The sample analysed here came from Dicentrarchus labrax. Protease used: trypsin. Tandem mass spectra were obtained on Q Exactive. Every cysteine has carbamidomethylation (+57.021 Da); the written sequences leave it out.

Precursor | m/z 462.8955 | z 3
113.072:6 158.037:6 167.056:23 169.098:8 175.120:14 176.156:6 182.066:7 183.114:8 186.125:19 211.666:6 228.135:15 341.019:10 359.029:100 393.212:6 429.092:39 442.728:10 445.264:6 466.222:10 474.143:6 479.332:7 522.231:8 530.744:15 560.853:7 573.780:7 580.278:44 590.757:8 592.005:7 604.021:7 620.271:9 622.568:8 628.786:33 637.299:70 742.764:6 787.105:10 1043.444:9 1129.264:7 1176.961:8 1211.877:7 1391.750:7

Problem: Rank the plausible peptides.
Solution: INVENNEENRR, high

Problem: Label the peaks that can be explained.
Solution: 175.120: y1 | 228.135: b2 | 445.264: y3 | 466.222: y7++ | 522.231: y8-NH3++ | 530.744: y8++ | 580.278: y9++ | 628.786: y10-NH3++ | 637.299: y10++ | 1043.444: y8-NH3